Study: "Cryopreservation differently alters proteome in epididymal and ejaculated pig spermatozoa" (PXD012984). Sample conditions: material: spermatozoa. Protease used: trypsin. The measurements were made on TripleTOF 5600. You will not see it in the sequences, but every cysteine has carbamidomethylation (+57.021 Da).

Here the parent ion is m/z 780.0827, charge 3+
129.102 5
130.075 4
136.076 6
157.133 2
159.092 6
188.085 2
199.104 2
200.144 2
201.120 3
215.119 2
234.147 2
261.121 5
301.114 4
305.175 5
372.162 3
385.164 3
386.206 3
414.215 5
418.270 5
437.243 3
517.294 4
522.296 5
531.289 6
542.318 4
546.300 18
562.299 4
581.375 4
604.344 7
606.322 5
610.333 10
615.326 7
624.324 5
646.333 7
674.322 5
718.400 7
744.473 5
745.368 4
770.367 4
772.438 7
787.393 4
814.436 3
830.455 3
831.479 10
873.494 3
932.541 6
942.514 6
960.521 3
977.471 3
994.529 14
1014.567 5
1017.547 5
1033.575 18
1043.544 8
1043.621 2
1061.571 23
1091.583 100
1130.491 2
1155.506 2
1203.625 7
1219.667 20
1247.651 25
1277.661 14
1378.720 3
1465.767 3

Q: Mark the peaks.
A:
* 234.147 = y2
* 418.270 = y4
* 604.344 = y5
* 718.400 = y6
* 831.479 = y7
* 994.529 = y8
* 1091.583 = y9
* 546.300 = y9++
* 1277.661 = y10
* 1378.720 = y11
* 1465.767 = y12
* 772.438 = b7
* 873.494 = b8
* 437.243 = b8++
* 960.521 = b9
* 1061.571 = b10
* 531.289 = b10++
* 1247.651 = b11
* 624.324 = b11++
* 1017.547 = b17++
* 129.102 = y1-H2O
* 201.120 = y4-NH3++
* 814.436 = y7-NH3
* 942.514 = b9-H2O
* 1043.544 = b10-H2O
* 615.326 = b11-H2O++
* 1033.575 = a10
* 261.121 = internal-PY
* 414.215 = internal-LNW
* 136.076 = Imm-Y
* 159.092 = Imm-W

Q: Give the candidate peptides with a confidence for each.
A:
#1 AKRPGVYTSTWPYLNWIASK (near certain, 99%)

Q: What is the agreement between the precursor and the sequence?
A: Calculated m/z 780.0829 implies an error of -0.3 ppm.